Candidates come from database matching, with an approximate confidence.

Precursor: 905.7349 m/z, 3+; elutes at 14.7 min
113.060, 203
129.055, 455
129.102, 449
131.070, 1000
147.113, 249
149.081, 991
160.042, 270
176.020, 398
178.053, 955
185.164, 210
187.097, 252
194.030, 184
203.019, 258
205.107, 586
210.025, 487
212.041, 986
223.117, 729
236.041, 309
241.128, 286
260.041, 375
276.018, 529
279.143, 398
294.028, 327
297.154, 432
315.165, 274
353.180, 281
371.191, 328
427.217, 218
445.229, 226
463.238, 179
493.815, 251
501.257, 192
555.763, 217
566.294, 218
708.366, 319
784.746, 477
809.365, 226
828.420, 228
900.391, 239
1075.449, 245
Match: RVIENTDGSEEEMDARDSDFNGTK, probability 60%
Precursor neutral mass: 2714.183 Da
Marked peaks:
* 147.113 = y(1)
* 566.294 = y(5)
* 555.763 = y(10)^2
* 828.420 = b(7)
* 1075.449 = b(19)^2
* 129.102 = y(1)-18

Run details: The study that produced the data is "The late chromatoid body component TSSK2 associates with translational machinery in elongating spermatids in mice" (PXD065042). Source species: Mus musculus. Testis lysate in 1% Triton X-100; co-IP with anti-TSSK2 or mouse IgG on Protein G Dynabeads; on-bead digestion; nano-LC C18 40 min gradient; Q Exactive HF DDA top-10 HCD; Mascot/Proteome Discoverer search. Recorded for this sample: strain: C57BL/6; material: testis lysate; treatment: anti-TSSK2 immunoprecipitation; extract: co-immunoprecipitation on Protein G beads. The digest was prepared with trypsin. Instrument: Q Exactive HF, HCD.